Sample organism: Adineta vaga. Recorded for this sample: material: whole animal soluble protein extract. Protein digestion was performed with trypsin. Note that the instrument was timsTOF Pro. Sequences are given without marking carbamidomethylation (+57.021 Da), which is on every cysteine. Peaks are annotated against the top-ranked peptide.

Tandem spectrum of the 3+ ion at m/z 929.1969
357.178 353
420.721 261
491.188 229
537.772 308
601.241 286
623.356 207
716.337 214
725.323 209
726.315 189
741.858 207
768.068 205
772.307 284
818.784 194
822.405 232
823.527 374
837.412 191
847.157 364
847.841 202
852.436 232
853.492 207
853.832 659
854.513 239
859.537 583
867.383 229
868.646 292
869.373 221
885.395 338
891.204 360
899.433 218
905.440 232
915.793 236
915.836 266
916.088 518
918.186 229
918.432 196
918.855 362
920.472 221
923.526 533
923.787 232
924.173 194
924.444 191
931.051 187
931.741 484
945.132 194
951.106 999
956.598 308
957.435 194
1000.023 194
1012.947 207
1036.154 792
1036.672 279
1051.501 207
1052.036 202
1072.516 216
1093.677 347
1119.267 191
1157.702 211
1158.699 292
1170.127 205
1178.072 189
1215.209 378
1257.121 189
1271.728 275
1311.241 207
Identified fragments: 823.53 is y15++ | 951.11 is y18++ | 1036.15 is y20++ | 1157.70 is y22++ | 1215.21 is y23++ | 357.18 is b3 | 601.24 is b5 | 772.31 is b7 | 885.40 is b8 | 867.38 is b8-H2O | 1051.50 is b10-H2O | 1311.24 is b25-H2O++ | 923.53 is prec-NH3+++
Interpretation: DIQDENGIALAQIRPALPLLDLLGVK [0.90]
Mods: none
Chemical formula: C125H213N33O38
Theoretical neutral mass: 2784.5749 Da
Precursor mass error: -2.2 ppm
Order taken from the database: D1-Q3, A9-A11, Q12-K26